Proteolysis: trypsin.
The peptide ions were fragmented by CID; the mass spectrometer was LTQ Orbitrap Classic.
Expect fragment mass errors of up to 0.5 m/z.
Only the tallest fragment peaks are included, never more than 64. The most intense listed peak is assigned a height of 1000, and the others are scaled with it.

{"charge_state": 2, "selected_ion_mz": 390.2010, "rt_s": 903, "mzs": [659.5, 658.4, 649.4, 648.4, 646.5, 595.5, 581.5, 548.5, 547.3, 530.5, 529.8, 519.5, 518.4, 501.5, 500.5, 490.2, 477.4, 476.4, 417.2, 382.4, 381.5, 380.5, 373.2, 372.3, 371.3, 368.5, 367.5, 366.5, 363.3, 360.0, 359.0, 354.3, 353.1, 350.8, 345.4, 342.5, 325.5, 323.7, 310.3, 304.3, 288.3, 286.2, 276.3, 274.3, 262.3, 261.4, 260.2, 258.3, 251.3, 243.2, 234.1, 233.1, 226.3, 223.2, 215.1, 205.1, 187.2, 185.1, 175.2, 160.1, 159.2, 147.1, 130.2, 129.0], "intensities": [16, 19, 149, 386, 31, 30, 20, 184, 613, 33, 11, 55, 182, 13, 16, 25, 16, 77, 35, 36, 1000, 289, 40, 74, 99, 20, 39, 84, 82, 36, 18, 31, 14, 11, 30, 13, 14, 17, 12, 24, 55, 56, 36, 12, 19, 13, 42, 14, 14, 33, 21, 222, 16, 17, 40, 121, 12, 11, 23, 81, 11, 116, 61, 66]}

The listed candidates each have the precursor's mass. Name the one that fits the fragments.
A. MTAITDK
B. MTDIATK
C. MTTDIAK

A, namely MTAITDK. b and y ions that find a matching peak: 11 for A, 5 for B and 6 for C.

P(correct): 99%
Assigned peaks: y1 at 147.1 | a2 at 205.1 | b2-18 at 215.1 | b2 at 233.1 | a3 at 276.3 | b3-18 at 286.2 | b3 at 304.3 | y3 at 363.3 | prec-18^2+ at 381.5 | b4 at 417.2 | y4 at 476.4 | y4 13C at 477.4 | b5 at 518.4 | b5 13C at 519.5 | y5 at 547.3 | y5 13C at 548.5 | y6 at 648.4 | y6 13C at 649.4